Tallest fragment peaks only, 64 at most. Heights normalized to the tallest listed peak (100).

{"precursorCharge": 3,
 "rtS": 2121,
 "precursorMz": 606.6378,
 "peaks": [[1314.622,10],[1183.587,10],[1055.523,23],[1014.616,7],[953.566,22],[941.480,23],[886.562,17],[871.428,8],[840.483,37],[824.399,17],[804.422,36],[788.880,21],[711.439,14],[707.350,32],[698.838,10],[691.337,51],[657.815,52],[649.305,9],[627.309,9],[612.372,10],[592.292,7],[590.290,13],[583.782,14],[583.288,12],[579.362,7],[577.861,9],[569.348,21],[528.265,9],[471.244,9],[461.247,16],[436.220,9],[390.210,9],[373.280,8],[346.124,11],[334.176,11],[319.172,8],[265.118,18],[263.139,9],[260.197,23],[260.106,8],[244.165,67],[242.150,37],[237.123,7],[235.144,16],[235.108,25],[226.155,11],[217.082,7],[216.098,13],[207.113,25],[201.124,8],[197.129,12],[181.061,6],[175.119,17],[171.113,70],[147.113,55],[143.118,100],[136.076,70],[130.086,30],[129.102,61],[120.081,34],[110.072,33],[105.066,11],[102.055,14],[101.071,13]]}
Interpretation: GLAYVMQNHLTEAAGSR
Confidence: 0.99
Elemental formula: C77H124N24O25S
Precursor error: +1.4 ppm
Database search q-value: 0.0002
Precursor neutral mass: 1816.892 Da
Ion assignments:
m/z 101.071: immonium Q
m/z 102.055: immonium E
m/z 110.072: immonium H
m/z 136.076: immonium Y
m/z 143.118: a(2)
m/z 171.113: b(2)
m/z 175.119: y(1)
m/z 207.113: internal-AY-CO
m/z 216.098: internal-AGS
m/z 235.108: internal-AY
m/z 235.144: internal-YV-CO
m/z 242.150: b(3)
m/z 260.106: internal-MQ
m/z 263.139: internal-YV
m/z 319.172: y(3)
m/z 334.176: internal-AYV
m/z 390.210: y(4)
m/z 461.247: y(5)
m/z 471.244: y(9)++
m/z 528.265: y(10)++
m/z 583.288: y(11)-H2O++
m/z 583.782: y(11)-NH3++
m/z 590.290: y(6)
m/z 592.292: y(11)++
m/z 649.305: y(12)-NH3++
m/z 657.815: y(12)++
m/z 691.337: y(7)
m/z 698.838: y(13)-NH3++
m/z 707.350: y(13)++
m/z 788.880: y(14)++
m/z 804.422: y(8)
m/z 824.399: y(15)++
m/z 941.480: y(9)
m/z 1055.523: y(10)
m/z 1183.587: y(11)
m/z 1314.622: y(12)

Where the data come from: The digesting enzyme was trypsin. Measured on Q Exactive HF-X.